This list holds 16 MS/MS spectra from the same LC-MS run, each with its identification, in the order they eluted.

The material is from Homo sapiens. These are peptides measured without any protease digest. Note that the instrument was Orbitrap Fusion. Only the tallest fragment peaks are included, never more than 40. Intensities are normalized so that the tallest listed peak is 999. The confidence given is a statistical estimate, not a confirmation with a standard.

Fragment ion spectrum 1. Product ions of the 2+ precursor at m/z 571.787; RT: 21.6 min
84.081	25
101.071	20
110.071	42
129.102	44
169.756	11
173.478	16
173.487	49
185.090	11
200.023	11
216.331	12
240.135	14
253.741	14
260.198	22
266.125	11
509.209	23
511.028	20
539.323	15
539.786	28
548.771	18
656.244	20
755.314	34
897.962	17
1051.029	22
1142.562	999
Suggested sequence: HQDQM[+15.9949]VQKI
Estimated confidence: 90%
Chemical formula: C47H79N15O16S
Monoisotopic mass: 1141.5550 Da
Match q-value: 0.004
Protein: Small subunit processome component 20 homolog (UTP20, O75691)
Species: Homo sapiens
Observed mass: 1141.559 Da
Residues whose order the peaks leave open: H1-Q2, D3-Q4, K8-I9
Annotated peaks:
| m/z | ion |
|---|---|
| 260.198 | y2 |
| 266.125 | b2 |
| 509.209 | b4 |
| 656.244 | b5 |
| 755.314 | b6 |
| 539.786 | prec-CH4SO++ |
| 1142.562 | prec |
| 84.081 | imm K-NH3 |
| 101.071 | imm Q |
| 110.071 | imm H |

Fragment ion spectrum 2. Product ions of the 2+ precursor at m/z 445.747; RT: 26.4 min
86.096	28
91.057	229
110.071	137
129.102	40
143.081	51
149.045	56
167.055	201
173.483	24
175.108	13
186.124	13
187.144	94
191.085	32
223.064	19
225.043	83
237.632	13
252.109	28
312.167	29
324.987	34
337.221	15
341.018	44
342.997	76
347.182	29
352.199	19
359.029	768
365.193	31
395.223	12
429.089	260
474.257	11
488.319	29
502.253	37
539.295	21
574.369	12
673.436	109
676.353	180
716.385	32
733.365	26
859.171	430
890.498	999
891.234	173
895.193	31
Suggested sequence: TLHNIHGV
Estimated confidence: 90%
Chemical formula: C39H63N13O11
Monoisotopic mass: 889.4770 Da
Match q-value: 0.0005
Protein: Queuine tRNA-ribosyltransferase accessory subunit 2 (QTRT2, Q9H974)
Species: Homo sapiens
Observed mass: 889.479 Da
Residues whose order the peaks leave open: N4-I5, G7-V8
Annotated peaks:
| m/z | ion |
|---|---|
| 175.108 | y2 |
| 312.167 | y3 |
| 539.295 | y5 |
| 676.353 | y6 |
| 395.223 | y7++ |
| 352.199 | b3 |
| 716.385 | b6 |
| 187.144 | a2 |
| 86.096 | imm L/I |
| 110.071 | imm H |

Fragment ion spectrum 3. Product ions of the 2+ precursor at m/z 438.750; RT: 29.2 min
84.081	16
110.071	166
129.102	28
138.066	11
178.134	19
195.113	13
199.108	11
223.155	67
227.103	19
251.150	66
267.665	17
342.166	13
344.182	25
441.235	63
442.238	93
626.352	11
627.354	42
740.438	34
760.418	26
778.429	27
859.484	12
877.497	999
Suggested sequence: HLGKPPEV
Estimated confidence: 90%
Chemical formula: C40H65N11O11
Monoisotopic mass: 875.4865 Da
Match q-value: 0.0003
Protein: Coatomer subunit epsilon (COPE, O14579)
Species: Homo sapiens
Observed mass: 875.485 Da
Residues whose order the peaks leave open: H1-L2, G3-K4, P6-V8
Annotated peaks:
| m/z | ion |
|---|---|
| 344.182 | y3 |
| 441.235 | y4 |
| 626.352 | y6 |
| 251.150 | b2 |
| 223.155 | a2 |
| 84.081 | imm K-NH3 |
| 110.071 | imm H |

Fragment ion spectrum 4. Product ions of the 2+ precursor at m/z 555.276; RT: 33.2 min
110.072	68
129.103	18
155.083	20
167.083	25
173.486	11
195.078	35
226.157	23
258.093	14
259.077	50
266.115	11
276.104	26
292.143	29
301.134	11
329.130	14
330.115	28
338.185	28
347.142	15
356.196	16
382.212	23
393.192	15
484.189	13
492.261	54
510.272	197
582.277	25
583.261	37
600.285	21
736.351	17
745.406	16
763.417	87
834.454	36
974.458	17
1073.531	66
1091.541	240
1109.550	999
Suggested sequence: QM[+15.9949]APGVPGHTV
Estimated confidence: 90%
Chemical formula: C47H76N14O15S
Monoisotopic mass: 1108.5335 Da
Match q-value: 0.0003
Protein: Forkhead box protein K1 (FOXK1, P85037)
Species: Homo sapiens
Observed mass: 1108.537 Da
Residues whose order the peaks leave open: Q1-M2, P4-V6, P7-G8, H9-V11
Annotated peaks:
| m/z | ion |
|---|---|
| 356.196 | y3 |
| 510.272 | y5 |
| 763.417 | y8 |
| 382.212 | y8++ |
| 834.454 | y9 |
| 276.104 | b2 |
| 347.142 | b3 |
| 600.285 | b6 |
| 338.185 | y3-H2O |
| 492.261 | y5-H2O |
| 745.406 | y8-H2O |
| 258.093 | b2-H2O |
| 259.077 | b2-NH3 |
| 329.130 | b3-H2O |
| 330.115 | b3-NH3 |
| 484.189 | b5-NH3 |
| 582.277 | b6-H2O |
| 583.261 | b6-NH3 |
| 736.351 | b8-H2O |
| 974.458 | b10-H2O |
| 1109.550 | prec |
| 292.143 | internal PGH |
| 393.192 | internal PGHT |
| 110.072 | imm H |

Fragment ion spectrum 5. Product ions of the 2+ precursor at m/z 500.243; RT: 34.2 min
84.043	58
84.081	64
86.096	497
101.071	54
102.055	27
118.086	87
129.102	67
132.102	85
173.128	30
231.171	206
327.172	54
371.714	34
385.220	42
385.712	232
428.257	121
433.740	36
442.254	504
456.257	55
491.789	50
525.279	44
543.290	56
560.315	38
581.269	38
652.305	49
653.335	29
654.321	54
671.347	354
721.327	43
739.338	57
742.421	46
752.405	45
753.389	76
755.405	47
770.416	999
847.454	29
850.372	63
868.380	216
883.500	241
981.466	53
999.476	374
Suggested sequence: SLNHEASEL
Estimated confidence: 95%
Chemical formula: C41H66N12O17
Monoisotopic mass: 998.4669 Da
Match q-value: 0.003
Protein: Zinc finger and BTB domain-containing protein 44 (ZBTB44, Q8NCP5)
Species: Homo sapiens
Observed mass: 998.471 Da
Residues whose order the peaks leave open: S1-E5
Annotated peaks:
| m/z | ion |
|---|---|
| 132.102 | y1 |
| 581.269 | b5 |
| 652.305 | b6 |
| 739.338 | b7 |
| 868.380 | b8 |
| 721.327 | b7-H2O |
| 850.372 | b8-H2O |
| 173.128 | a2 |
| 999.476 | prec |
| 84.043 | imm E-H2O |
| 86.096 | imm L/I |
| 102.055 | imm E |
Probably mixed in: KQQASQVLV, 2+, precursor 500.79. Ions: y1 118.086, y2 231.171, b3 385.220, b4 456.257, b5 543.290, b6 671.347, b7 770.416, b8 883.500

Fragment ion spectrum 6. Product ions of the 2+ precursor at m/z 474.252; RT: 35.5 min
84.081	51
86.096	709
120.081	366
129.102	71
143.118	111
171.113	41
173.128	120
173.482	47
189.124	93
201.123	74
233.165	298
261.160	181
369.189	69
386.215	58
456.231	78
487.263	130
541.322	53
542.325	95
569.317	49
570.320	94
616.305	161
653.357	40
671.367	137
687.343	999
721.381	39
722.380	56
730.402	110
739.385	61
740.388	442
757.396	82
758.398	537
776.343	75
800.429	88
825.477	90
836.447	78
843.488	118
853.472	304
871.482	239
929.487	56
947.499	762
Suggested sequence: FLAETPRGG
Estimated confidence: 99%
Chemical formula: C42H66N12O13
Monoisotopic mass: 946.4872 Da
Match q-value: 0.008
Protein: SNRPN upstream reading frame protein (SNURF, Q9Y675)
Species: Homo sapiens
Observed mass: 946.489 Da
Residues whose order the peaks leave open: P6-G9
Annotated peaks:
| m/z | ion |
|---|---|
| 386.215 | y4 |
| 487.263 | y5 |
| 616.305 | y6 |
| 687.343 | y7 |
| 800.429 | y8 |
| 261.160 | b2 |
| 369.189 | y4-NH3 |
| 233.165 | a2 |
| 947.499 | prec |
| 86.096 | imm L/I |
| 120.081 | imm F |

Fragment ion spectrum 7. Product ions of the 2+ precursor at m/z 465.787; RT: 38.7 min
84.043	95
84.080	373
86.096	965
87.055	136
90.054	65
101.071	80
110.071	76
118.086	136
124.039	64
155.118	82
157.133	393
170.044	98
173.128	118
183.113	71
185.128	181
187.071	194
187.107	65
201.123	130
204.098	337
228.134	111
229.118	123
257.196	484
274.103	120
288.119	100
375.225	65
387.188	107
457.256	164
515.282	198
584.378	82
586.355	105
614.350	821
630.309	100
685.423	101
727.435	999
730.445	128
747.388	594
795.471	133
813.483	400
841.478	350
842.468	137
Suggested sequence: VTVKGVTQV
Estimated confidence: 98%
Chemical formula: C41H75N11O13
Monoisotopic mass: 929.5546 Da
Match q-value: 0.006
Protein: mRNA-capping enzyme (RNGTT, O60942)
Species: Homo sapiens
Observed mass: 929.559 Da
Residues whose order the peaks leave open: V1-T2, V3-V6
Annotated peaks:
| m/z | ion |
|---|---|
| 118.086 | y1 |
| 730.445 | y7 |
| 201.123 | b2 |
| 584.378 | b6 |
| 685.423 | b7 |
| 813.483 | b8 |
| 228.134 | y2-H2O |
| 229.118 | y2-NH3 |
| 614.350 | y6-NH3 |
| 183.113 | b2-H2O |
| 795.471 | b8-H2O |
| 173.128 | a2 |
| 84.043 | imm Q-NH3 |
| 84.080 | imm K-NH3 |
| 101.071 | imm Q |

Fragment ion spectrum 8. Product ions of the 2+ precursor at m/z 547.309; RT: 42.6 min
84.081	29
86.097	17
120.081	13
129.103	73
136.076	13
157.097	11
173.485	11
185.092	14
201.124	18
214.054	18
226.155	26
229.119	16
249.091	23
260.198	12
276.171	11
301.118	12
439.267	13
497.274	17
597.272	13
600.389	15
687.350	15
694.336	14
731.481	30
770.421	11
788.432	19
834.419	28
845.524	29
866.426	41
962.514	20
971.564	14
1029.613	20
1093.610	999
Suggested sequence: TM[+15.9949]NPKVFKL
Estimated confidence: 90%
Chemical formula: C50H84N12O13S
Monoisotopic mass: 1092.6002 Da
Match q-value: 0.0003
Protein: Ectodysplasin-A (EDA, Q92838)
Species: Homo sapiens
Observed mass: 1092.603 Da
Residues whose order the peaks leave open: T1-M2, P4-V6
Annotated peaks:
| m/z | ion |
|---|---|
| 260.198 | y2 |
| 731.481 | y6 |
| 845.524 | y7 |
| 249.091 | b2 |
| 687.350 | b6 |
| 834.419 | b7 |
| 962.514 | b8 |
| 185.092 | b2-CH4SO |
| 770.421 | b7-CH4SO |
| 1093.610 | prec |
| 84.081 | imm K-NH3 |
| 86.097 | imm L/I |
| 120.081 | imm F |

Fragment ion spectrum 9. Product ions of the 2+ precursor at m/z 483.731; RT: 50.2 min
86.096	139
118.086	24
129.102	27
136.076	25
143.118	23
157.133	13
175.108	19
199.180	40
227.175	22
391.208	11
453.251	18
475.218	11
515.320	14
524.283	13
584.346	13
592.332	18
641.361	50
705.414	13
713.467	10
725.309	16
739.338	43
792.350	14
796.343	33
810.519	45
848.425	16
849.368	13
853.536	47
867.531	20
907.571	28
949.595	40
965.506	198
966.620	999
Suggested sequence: ALENSNYGV
Estimated confidence: 90%
Chemical formula: C41H63N11O16
Monoisotopic mass: 965.4454 Da
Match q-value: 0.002
Protein: HEAT repeat-containing protein 5B (HEATR5B, Q9P2D3)
Species: Homo sapiens
Observed mass: 965.447 Da
Residues whose order the peaks leave open: A1-Y7
Annotated peaks:
| m/z | ion |
|---|---|
| 118.086 | y1 |
| 175.108 | y2 |
| 792.350 | b7 |
| 849.368 | b8 |
| 157.133 | a2 |
| 475.218 | prec-NH3++ |
| 86.096 | imm L/I |
| 136.076 | imm Y |

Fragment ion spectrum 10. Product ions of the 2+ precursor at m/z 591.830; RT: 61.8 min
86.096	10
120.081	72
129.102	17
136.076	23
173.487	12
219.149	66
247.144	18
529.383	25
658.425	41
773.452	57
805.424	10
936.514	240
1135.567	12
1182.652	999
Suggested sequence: FVYDEIRKL
Estimated confidence: 99%
Chemical formula: C56H87N13O15
Monoisotopic mass: 1181.6445 Da
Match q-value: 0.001
Observed mass: 1181.645 Da
Residues whose order the peaks leave open: F1-V2, I6-L9
Annotated peaks:
| m/z | ion |
|---|---|
| 529.383 | y4 |
| 658.425 | y5 |
| 773.452 | y6 |
| 936.514 | y7 |
| 247.144 | b2 |
| 219.149 | a2 |
| 1182.652 | prec |
| 86.096 | imm L/I |
| 120.081 | imm F |
| 136.076 | imm Y |

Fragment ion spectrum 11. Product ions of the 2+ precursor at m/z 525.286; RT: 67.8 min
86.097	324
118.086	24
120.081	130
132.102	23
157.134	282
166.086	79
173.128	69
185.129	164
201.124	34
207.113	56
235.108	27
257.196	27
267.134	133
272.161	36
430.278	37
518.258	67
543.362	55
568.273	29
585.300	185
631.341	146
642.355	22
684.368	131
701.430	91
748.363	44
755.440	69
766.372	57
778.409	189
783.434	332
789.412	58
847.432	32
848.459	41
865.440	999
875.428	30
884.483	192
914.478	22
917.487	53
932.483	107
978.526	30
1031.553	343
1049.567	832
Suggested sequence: ALSFIRDEV
Estimated confidence: 99%
Chemical formula: C47H76N12O15
Monoisotopic mass: 1048.5553 Da
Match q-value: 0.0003
Protein: Nck-associated protein 1-like (NCKAP1L, P55160)
Species: Homo sapiens
Observed mass: 1048.557 Da
Residues whose order the peaks leave open: R6-E8
Annotated peaks:
| m/z | ion |
|---|---|
| 118.086 | y1 |
| 518.258 | y4 |
| 631.341 | y5 |
| 778.409 | y6 |
| 865.440 | y7 |
| 978.526 | y8 |
| 185.129 | b2 |
| 272.161 | b3 |
| 932.483 | b8 |
| 847.432 | y7-H2O |
| 914.478 | b8-H2O |
| 157.134 | a2 |
| 1049.567 | prec |
| 173.128 | internal LS-CO |
| 201.124 | internal LS |
| 207.113 | internal SF-CO |
| 235.108 | internal SF |
| 86.097 | imm L/I |
| 120.081 | imm F |

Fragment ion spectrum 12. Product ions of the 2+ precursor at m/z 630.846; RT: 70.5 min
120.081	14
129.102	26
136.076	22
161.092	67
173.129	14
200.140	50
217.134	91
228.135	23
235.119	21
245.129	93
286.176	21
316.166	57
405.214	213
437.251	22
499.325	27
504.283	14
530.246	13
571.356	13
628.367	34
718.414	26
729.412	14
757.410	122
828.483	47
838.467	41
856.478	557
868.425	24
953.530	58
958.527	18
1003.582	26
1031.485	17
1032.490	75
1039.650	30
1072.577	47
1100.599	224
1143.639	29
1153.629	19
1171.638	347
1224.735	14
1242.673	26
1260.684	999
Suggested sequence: KVASLEEVPFAA
Estimated confidence: 99%
Chemical formula: C58H93N13O18
Monoisotopic mass: 1259.6762 Da
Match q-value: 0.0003
Protein: Atypical kinase COQ8B, mitochondrial (COQ8B, Q96D53)
Species: Homo sapiens
Observed mass: 1259.677 Da
Residues whose order the peaks leave open: K1-L5
Annotated peaks:
| m/z | ion |
|---|---|
| 161.092 | y2 |
| 405.214 | y4 |
| 504.283 | y5 |
| 499.325 | b5 |
| 628.367 | b6 |
| 757.410 | b7 |
| 856.478 | b8 |
| 953.530 | b9 |
| 1100.599 | b10 |
| 1171.638 | b11 |
| 838.467 | b8-H2O |
| 1153.629 | b11-H2O |
| 729.412 | a7 |
| 828.483 | a8 |
| 1143.639 | a11 |
| 1260.684 | prec |
| 217.134 | internal PF-CO |
| 245.129 | internal PF |
| 316.166 | internal PFA |
| 120.081 | imm F |

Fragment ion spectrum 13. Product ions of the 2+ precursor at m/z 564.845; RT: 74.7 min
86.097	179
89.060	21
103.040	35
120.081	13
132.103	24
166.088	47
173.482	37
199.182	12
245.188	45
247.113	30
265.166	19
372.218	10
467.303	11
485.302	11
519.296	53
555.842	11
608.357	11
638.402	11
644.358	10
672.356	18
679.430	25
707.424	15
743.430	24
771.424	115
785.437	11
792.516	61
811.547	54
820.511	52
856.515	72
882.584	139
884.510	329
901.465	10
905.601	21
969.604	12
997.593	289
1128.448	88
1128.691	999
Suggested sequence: VM[+15.9949]APRTVLLL
Estimated confidence: 99%
Chemical formula: C51H93N13O13S
Monoisotopic mass: 1127.6737 Da
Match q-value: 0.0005
Protein: HLA class I histocompatibility antigen, B alpha chain (HLA-B, P01889)
Species: Homo sapiens
Observed mass: 1127.675 Da
Residues whose order the peaks leave open: V1-M2, P4-T6
Annotated peaks:
| m/z | ion |
|---|---|
| 132.103 | y1 |
| 245.188 | y2 |
| 811.547 | y7 |
| 882.584 | y8 |
| 247.113 | b2 |
| 672.356 | b6 |
| 771.424 | b7 |
| 884.510 | b8 |
| 997.593 | b9 |
| 608.357 | b6-CH4SO |
| 707.424 | b7-CH4SO |
| 820.511 | b8-CH4SO |
| 644.358 | a6 |
| 743.430 | a7 |
| 856.515 | a8 |
| 969.604 | a9 |
| 555.842 | prec-H2O++ |
| 1128.691 | prec |
| 86.097 | imm L/I |

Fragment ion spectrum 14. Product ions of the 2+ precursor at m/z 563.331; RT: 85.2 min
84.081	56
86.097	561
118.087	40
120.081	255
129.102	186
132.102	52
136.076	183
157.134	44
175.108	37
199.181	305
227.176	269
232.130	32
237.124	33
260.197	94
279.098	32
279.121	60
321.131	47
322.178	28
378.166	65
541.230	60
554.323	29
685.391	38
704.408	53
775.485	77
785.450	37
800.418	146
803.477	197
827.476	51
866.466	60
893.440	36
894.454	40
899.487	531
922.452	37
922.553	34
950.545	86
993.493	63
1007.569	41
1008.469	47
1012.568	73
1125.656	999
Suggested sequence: LLVDYYVKI
Estimated confidence: 99%
Chemical formula: C56H88N10O14
Monoisotopic mass: 1124.6481 Da
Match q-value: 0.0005
Protein: HAUS augmin-like complex subunit 4 (HAUS4, Q9H6D7)
Species: Homo sapiens
Observed mass: 1124.647 Da
Residues whose order the peaks leave open: Y5-V7
Annotated peaks:
| m/z | ion |
|---|---|
| 132.102 | y1 |
| 260.197 | y2 |
| 685.391 | y5 |
| 800.418 | y6 |
| 899.487 | y7 |
| 1012.568 | y8 |
| 227.176 | b2 |
| 866.466 | b7 |
| 199.181 | a2 |
| 554.323 | prec-H2O++ |
| 1125.656 | prec |
| 279.098 | internal DY |
| 378.166 | internal VDY |
| 541.230 | internal VDYY |
| 84.081 | imm K-NH3 |
| 86.097 | imm L/I |
| 136.076 | imm Y |

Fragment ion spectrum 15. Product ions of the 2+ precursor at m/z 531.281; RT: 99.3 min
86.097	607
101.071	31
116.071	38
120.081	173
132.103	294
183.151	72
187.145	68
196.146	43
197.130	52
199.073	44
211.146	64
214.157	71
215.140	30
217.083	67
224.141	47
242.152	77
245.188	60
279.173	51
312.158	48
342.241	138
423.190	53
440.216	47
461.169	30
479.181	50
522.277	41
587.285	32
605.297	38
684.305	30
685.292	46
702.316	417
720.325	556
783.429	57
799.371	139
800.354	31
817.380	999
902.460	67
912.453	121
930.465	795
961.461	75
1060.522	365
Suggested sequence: QLSEFDPLL
Estimated confidence: 95%
Next best: QLDFTDPLL (5%)
More than one peptide fits the precursor and some of the fragments.
Chemical formula: C49H76N10O16
Monoisotopic mass: 1060.5441 Da
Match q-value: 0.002
Protein: E3 ubiquitin-protein ligase RNF31 (RNF31, Q96EP0)
Species: Homo sapiens
Observed mass: 1060.547 Da
Residues whose order the peaks leave open: Q1-L2, S3-F5
Annotated peaks (top candidate):
| m/z | ion |
|---|---|
| 132.103 | y1 |
| 245.188 | y2 |
| 342.241 | y3 |
| 242.152 | b2 |
| 605.297 | b5 |
| 720.325 | b6 |
| 817.380 | b7 |
| 930.465 | b8 |
| 224.141 | b2-H2O |
| 312.158 | b3-NH3 |
| 440.216 | b4-H2O |
| 587.285 | b5-H2O |
| 702.316 | b6-H2O |
| 799.371 | b7-H2O |
| 800.354 | b7-NH3 |
| 912.453 | b8-H2O |
| 101.071 | a1 |
| 214.157 | a2 |
| 522.277 | prec-H2O++ |
| 183.151 | internal PL-CO |
| 199.073 | internal SE-H2O |
| 211.146 | internal PL |
| 217.083 | internal SE |
| 479.181 | internal SEFD |
| 86.097 | imm L/I |
| 120.081 | imm F |

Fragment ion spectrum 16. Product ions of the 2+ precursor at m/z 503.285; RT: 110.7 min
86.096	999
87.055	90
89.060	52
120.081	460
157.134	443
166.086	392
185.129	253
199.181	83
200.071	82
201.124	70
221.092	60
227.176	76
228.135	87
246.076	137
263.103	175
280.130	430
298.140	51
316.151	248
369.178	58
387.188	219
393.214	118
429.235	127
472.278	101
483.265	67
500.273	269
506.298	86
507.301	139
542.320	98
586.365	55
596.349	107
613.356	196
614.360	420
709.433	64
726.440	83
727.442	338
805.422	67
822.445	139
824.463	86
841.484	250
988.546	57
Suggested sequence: ALSDILINF
Estimated confidence: 99%
Chemical formula: C47H76N10O14
Monoisotopic mass: 1004.5542 Da
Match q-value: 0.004
Protein: Chloride channel CLIC-like protein 1 (CLCC1, Q96S66)
Species: Homo sapiens
Observed mass: 1004.555 Da
Residues whose order the peaks leave open: A1-L2, S3-D4
Annotated peaks:
| m/z | ion |
|---|---|
| 166.086 | y1 |
| 280.130 | y2 |
| 393.214 | y3 |
| 506.298 | y4 |
| 185.129 | b2 |
| 387.188 | b4 |
| 500.273 | b5 |
| 613.356 | b6 |
| 726.440 | b7 |
| 263.103 | y2-NH3 |
| 369.178 | b4-H2O |
| 157.134 | a2 |
| 472.278 | a5 |
| 199.181 | internal IL-CO |
| 201.124 | internal LS |
| 227.176 | internal IL |
| 228.135 | internal IN |
| 298.140 | internal LSD-H2O |
| 316.151 | internal LSD |
| 429.235 | internal LSDI |
| 86.096 | imm L/I |
| 87.055 | imm N |
| 120.081 | imm F |